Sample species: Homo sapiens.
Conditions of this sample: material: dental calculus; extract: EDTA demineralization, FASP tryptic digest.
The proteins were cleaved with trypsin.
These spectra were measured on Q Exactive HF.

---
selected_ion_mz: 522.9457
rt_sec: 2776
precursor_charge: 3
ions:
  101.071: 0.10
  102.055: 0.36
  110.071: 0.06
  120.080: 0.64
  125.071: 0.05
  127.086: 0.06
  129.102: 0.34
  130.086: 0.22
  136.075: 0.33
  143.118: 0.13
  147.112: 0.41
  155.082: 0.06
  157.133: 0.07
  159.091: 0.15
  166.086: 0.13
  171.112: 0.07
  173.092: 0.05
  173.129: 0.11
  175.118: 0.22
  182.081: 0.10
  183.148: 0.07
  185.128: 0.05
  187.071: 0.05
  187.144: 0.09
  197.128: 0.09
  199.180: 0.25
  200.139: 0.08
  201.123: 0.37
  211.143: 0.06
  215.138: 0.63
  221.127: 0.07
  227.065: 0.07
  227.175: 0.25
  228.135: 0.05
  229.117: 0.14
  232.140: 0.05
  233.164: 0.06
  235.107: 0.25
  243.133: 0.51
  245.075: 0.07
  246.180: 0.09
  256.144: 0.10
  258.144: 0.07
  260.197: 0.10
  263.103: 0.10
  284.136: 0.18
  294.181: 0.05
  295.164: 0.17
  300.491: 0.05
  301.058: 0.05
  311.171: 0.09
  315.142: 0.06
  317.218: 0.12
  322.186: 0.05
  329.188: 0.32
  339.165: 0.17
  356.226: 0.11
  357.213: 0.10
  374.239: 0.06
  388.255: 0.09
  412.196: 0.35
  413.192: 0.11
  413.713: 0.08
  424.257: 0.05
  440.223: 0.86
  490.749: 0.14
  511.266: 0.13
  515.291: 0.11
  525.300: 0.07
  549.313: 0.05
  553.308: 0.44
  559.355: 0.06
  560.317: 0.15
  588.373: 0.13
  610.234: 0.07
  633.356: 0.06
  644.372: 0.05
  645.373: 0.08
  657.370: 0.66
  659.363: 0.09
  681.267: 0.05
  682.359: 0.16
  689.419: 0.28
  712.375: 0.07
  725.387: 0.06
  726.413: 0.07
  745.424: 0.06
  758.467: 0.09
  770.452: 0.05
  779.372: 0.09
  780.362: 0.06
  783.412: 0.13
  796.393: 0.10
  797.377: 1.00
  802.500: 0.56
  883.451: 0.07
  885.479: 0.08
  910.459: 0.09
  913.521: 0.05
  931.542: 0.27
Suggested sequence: RAPDLQ(deam)DLPWQVK
Reliability: secure
Formula: C71H111N19O21
Theoretical neutral mass: 1565.8202 Da
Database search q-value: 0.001
Protein: Vitamin K-dependent protein Z (PROZ, P22891)
Residues: 181-193
Measured neutral mass: 1565.815 Da
Order not fixed by the main ion series: R1-D4
Identified fragments: 147.112 [y1], 246.180 [y2], 374.239 [y3], 560.317 [y4], 657.370 [y5], 329.188 [y5^2], 770.452 [y6], 885.479 [y7], 440.223 [b4], 553.308 [b5], 797.377 [b7], 910.459 [b8], 129.102 [y1-H2O], 130.086 [y1-NH3], 356.226 [y3-H2O], 357.213 [y3-NH3], 779.372 [b7-H2O], 412.196 [int PWQ], 511.266 [int PWQV], 101.071 [Imm-Q], 159.091 [Imm-W]